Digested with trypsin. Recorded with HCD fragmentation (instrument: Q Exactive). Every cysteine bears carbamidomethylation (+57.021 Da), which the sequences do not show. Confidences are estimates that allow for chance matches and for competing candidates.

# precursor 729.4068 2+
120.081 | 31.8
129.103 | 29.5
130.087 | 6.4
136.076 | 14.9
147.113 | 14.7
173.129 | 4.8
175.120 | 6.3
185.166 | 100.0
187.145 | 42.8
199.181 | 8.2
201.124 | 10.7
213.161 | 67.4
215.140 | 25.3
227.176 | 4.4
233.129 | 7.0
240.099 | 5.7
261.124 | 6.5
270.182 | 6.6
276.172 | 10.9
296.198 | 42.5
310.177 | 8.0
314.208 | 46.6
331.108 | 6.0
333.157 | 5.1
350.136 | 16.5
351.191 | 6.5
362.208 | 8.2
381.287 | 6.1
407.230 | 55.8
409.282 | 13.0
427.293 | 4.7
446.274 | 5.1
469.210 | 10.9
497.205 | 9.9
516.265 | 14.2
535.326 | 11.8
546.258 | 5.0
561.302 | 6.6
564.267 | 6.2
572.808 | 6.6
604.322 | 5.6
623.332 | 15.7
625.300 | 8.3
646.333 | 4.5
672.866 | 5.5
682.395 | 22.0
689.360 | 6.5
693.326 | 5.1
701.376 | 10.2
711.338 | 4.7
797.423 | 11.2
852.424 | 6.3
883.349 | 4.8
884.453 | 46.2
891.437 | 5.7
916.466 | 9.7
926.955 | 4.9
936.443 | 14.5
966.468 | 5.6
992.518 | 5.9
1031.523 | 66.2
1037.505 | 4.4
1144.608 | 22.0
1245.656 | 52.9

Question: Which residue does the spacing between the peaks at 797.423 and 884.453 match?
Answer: The distance between the peaks is 87.030, which fits the residue mass of serine (S), 87.032.

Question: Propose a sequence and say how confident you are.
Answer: IVTLFSDFKPYK (99%)

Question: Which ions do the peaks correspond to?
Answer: 120.081 (imm F) | 129.103 (y1-H2O) | 130.087 (y1-NH3) | 136.076 (imm Y) | 147.113 (y1) | 173.129 (int VT-CO) | 185.166 (a2) | 187.145 (int TL-CO) | 201.124 (int VT) | 213.161 (b2) | 215.140 (int TL) | 233.129 (int PY-CO) | 261.124 (int PY) | 276.172 (int FK) | 296.198 (b3-H2O) | 310.177 (y2) | 314.208 (b3) | 350.136 (int FSD) | 362.208 (int TLF) | 407.230 (y3) | 409.282 (b4-H2O) | 427.293 (b4) | 497.205 (int FSDF) | 516.265 (y8(2+)) | 535.326 (y4) | 572.808 (y9(2+)) | 623.332 (y10(2+)) | 672.866 (y11(2+)) | 682.395 (y5) | 797.423 (y6) | 884.453 (y7) | 1031.523 (y8) | 1144.608 (y9) | 1245.656 (y10)

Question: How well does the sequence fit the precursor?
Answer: That is an error of +1.7 ppm, since the calculated m/z is 729.4056.

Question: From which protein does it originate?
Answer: CD109 antigen (CD109, Q6YHK3), residues 150 to 161.